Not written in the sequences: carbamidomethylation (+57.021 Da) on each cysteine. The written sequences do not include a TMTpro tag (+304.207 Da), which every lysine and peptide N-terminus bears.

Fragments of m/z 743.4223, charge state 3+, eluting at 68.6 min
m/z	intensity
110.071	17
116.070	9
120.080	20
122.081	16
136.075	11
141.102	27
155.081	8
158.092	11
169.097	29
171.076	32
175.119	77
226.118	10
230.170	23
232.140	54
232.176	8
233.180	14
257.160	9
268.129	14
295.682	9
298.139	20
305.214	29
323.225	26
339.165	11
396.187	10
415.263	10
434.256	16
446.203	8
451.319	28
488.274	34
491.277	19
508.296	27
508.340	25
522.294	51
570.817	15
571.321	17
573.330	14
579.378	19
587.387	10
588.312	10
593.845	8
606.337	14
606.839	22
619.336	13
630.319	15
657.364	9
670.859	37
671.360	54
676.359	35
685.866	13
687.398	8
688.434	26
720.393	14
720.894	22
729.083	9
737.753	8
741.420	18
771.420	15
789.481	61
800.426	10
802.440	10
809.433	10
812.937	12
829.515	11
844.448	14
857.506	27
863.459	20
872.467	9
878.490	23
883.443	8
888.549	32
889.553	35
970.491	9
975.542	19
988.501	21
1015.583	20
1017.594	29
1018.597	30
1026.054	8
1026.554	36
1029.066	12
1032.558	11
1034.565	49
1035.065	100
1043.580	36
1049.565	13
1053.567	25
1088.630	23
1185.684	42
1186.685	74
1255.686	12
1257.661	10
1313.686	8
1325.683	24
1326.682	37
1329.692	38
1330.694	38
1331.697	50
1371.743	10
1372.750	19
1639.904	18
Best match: REPAVGEPAEVTTTVLVR, almost certain, 99%
Modifications: only the fixed ones; Elemental formula: C91[13C]7H167N25[15N]2O31; Intensity explained: 37%; Bonds covered: 10 of 17; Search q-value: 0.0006; Source protein: Intercellular adhesion molecule 1 (ICAM1, P05362); Location: 159-176; Measured neutral mass: 2227.245 Da; Residues the ladder does not order: R1-E2, P3-V5, G6-E7, T14-V17
What each peak is: 175.12 y1; 587.39 y5; 688.43 y6; 789.48 y7; 888.55 y8; 1017.59 y9; 1088.63 y10; 1185.68 y11; 1371.74 y13; 295.68 b2++; 1043.58 b7; 522.29 b7++; 570.82 b8++; 606.34 b9++; 670.86 b10++; 720.39 b11++; 158.09 y1-NH3; 257.16 y2-NH3; 573.33 b2-NH3; 741.42 b4-NH3; 1026.55 b7-NH3; 863.46 b14-NH3++; 1015.58 a7; 737.75 p-NH3+++; 298.14 int. EPA; 305.21 tag ion; 571.32 b8++ isotope; 671.36 b10++ isotope; 720.89 b11++ isotope; 889.55 y8 isotope; 1018.60 y9 isotope

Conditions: The biological material was derived from Homo sapiens. Proteins were cut into peptides with trypsin. These are HCD spectra acquired on Orbitrap Exploris 480.